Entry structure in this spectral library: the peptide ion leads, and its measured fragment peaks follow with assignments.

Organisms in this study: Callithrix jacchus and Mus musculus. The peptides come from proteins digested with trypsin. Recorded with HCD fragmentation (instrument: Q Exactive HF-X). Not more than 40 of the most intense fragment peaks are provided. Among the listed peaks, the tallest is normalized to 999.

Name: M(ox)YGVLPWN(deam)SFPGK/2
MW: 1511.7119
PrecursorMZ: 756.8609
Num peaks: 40
120.08 724 Imm-F
129.10 279 y1-H2O
136.08 460 Imm-Y
171.11 261
175.12 359
200.10 237
212.60 308
219.11 254
228.13 274
233.16 735
237.12 224
242.15 201
261.16 999
283.11 636 a2
301.19 811 y3
304.20 199
311.11 756 b2
368.13 633 b3
370.21 194
374.24 212
439.20 445 a4
448.26 189 y4
467.19 321 b4
504.26 216
535.28 255 y5
578.25 198
605.31 189
650.31 273 y6
805.39 452
848.43 189
897.44 203
918.47 575
933.45 826 y8
1017.54 260
1046.53 231 y9
1067.51 218
1068.52 422
1138.56 191
1139.56 433
1145.59 217 y10
Posterior probability: 98%

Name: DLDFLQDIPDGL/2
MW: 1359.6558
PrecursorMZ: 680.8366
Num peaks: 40
101.07 115 Imm-Q
102.06 109
110.07 146
120.08 743 Imm-F
129.10 122
132.10 162 y1
136.08 272
143.12 155
159.11 168
166.09 100
173.13 105
175.09 184
175.12 207
183.15 181 int IP-CO
185.09 161 int PD-CO
187.14 151
189.12 135 y2
201.12 414 a2
209.10 237
211.14 171 int IP
213.09 529 int PD
215.14 126
229.12 233 b2
244.09 107 int QD
263.10 129 int DF
270.11 209 int PDG
276.17 240
304.19 188
337.19 106
344.14 423 b3
348.19 132
357.17 199 int LQD
376.19 151 int LDF
383.19 273 y4-H2O
401.20 999 y4
461.27 101
491.21 200 b4
714.31 153
801.47 103
827.39 120
Posterior probability: 99%

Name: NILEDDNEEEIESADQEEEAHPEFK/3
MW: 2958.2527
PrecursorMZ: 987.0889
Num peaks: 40
204.09 85
215.14 130 int LE-CO
228.13 999 b2
243.13 158 int LE
244.09 70 int NE
259.09 95 int EE
294.18 229 y2
304.20 152
341.22 300 b3
502.17 69
520.28 919 y4
603.18 68
639.32 69 y5-H2O
657.34 237 y5
714.21 77
715.20 81
728.38 172 y6
732.23 106
845.30 74
857.43 99
944.41 75 y16^2+
969.38 81
974.35 98
1094.55 90
1115.49 138 y9
1116.48 81
1126.40 82
1226.51 83
1243.56 170 y10
1310.54 112
1358.58 285 y11
1366.57 105 y23^2+
1429.62 155 y12
1516.65 348 y13
1627.68 91 y14-H2O
1628.63 76
1645.69 343 y14
1647.65 83
1758.77 118 y15
1887.76 80
Posterior probability: 99%

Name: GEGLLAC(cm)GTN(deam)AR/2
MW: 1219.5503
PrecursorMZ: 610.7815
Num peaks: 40
86.10 999 Imm-L/I
101.07 217
102.06 139 Imm-E
110.07 292
120.08 136
129.10 412
130.09 118
136.08 302
143.12 132 int GL-CO
147.11 188
156.08 248
157.13 101 int LA-CO
159.08 157 a2
159.11 75
171.11 88 int GL
173.13 282
175.12 319 y1
185.13 85 int LA
187.07 207 b2
187.11 78
199.18 88 int LL-CO
201.12 148
215.14 226
227.17 96 int LL
243.13 237
244.09 350 b3
246.16 774 y2
255.14 113
265.12 76
329.18 227 a4
355.07 256
356.22 128
357.18 96 b4
519.25 76 y5
574.33 79
593.34 82
680.26 218 y6
751.30 329 y7
788.46 75
864.38 230 y8
Posterior probability: 99%